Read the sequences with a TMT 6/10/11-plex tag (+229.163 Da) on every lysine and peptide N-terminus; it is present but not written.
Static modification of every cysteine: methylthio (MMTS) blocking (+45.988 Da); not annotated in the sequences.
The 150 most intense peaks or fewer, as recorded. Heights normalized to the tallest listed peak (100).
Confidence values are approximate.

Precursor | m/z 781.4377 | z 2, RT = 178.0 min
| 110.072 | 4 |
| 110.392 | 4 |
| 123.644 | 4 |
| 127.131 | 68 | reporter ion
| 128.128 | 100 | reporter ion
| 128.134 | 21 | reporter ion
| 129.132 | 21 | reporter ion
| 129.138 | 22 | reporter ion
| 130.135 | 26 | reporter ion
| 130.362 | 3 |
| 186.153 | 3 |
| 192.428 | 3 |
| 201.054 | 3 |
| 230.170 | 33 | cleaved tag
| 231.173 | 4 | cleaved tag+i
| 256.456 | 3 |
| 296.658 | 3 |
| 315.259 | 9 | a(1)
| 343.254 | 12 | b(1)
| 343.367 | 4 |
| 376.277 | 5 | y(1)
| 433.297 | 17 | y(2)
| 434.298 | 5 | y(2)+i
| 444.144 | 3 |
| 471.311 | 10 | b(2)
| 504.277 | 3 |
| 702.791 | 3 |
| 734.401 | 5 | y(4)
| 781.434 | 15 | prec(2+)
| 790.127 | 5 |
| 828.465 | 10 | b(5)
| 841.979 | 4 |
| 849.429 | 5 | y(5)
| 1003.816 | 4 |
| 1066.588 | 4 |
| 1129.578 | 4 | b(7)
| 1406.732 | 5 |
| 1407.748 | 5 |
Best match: IQLEDWDGK - high, 99%
PTMs: only the fixed ones
Explained intensity: 85%
Bonds covered: 6 of 8
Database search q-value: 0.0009
Species: Oryctolagus cuniculus

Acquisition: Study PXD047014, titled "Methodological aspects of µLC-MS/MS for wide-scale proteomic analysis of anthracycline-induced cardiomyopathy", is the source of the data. The sample was obtained from Oryctolagus cuniculus. Sample details: strain: New Zealand White; material: left ventricular myocardium; tmt channels: daunorubicin-treated and saline control, 3 animals each. Digestion enzyme: trypsin. The instrument was Q Exactive, and the fragmentation method was HCD.